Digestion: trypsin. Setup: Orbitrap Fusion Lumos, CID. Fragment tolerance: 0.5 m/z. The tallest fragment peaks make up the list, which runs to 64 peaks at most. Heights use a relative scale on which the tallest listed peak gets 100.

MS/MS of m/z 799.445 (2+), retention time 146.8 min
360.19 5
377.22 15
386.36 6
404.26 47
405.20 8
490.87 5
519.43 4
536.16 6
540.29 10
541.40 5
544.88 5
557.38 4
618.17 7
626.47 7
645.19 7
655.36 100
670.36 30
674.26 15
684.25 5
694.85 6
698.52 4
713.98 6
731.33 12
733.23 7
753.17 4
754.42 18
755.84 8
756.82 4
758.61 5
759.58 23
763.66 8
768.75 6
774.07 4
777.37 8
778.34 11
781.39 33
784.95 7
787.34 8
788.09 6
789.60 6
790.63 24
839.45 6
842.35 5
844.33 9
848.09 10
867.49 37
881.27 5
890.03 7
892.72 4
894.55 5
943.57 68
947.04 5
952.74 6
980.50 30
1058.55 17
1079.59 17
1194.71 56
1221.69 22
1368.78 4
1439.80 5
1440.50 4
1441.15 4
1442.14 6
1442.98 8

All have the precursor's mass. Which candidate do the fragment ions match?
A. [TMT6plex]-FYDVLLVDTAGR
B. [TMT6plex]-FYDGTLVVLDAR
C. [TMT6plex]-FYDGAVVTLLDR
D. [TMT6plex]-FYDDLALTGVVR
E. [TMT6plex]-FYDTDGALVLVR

It's A: [TMT6plex]-FYDVLLVDTAGR. b and y ions that find a matching peak: 16 for A, 6 for B, 6 for C, 6 for D and 9 for E.

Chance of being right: 0.99
Interpreted peaks: b1 at 377.22; y4 at 404.26; y4 iso1 at 405.20; b2 at 540.29; b3 at 655.36; y7 at 731.33; b4 at 754.42; precursor-H2O 2+ at 790.63; a5 at 839.45; y8 at 844.33; b5 at 867.49; y9 at 943.57; b6 at 980.50; y10 at 1058.55; b7 at 1079.59; b8 at 1194.71; y11 at 1221.69